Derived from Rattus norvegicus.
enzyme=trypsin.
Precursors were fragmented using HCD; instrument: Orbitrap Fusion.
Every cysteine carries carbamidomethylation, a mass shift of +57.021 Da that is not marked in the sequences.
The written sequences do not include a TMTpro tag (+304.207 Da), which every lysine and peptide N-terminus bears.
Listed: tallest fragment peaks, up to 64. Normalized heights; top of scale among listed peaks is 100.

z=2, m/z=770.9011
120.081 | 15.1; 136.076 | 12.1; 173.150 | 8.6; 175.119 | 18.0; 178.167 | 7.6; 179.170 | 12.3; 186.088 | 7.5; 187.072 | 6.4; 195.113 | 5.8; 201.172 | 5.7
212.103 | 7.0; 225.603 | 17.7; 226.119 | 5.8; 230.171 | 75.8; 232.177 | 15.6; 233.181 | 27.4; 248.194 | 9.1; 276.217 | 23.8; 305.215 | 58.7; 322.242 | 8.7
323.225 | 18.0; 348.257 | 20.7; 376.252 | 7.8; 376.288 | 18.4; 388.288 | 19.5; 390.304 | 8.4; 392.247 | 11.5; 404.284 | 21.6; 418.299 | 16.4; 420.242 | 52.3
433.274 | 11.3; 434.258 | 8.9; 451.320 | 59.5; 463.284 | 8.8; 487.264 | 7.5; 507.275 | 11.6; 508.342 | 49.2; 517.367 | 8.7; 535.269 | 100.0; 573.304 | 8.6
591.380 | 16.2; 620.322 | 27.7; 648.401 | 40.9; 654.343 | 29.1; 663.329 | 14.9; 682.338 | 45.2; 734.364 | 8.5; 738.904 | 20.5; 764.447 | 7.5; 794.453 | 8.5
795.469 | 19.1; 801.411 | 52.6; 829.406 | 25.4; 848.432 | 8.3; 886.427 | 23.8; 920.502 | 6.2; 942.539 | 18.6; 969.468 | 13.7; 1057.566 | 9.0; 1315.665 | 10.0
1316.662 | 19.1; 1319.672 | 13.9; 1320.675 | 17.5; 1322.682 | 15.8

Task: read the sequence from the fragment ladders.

For precursor m/z 770.9011 and charge 2+: neutral mass 1539.788 Da.

Take a proton (1.007) as the start and read the b series from the N-terminus:
b1 420.242: +419.235 = D with the terminal +304.21
b2 535.269: +115.027 = D
b3 682.338: +147.069 = F
b4 829.406: +147.068 = F
b5 886.427: +57.021 = G
Beyond the last b ion, up to the whole peptide (MH+, less water): 636.36 = a stretch that the mass alone does not identify

Together the steps give DDFFG<gap 636.36>, with each open stretch written as its mass.

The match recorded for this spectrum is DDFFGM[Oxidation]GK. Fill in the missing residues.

M[Oxidation]GK[TMTpro] accounts for the 636.36 gap (calc. 636.359).
Total: 1539.789 Da calculated, 1539.788 Da from the precursor.

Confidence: 99%
Fragment annotation:
ion	m/z
immonium F	120.081
cleaved tag	305.215
a1	392.247
b1	420.242
y1	451.320
a2	507.275
y2	508.342
b2	535.269
y3-CH4SO	591.380
y4-CH4SO	648.401
a3	654.343
b3	682.338
precursor-CH4SO^2	738.904
y5-CH4SO	795.469
a4	801.411
b4	829.406
b5	886.427
y6-CH4SO	942.539
b6-CH4SO	969.468
y7-CH4SO	1057.566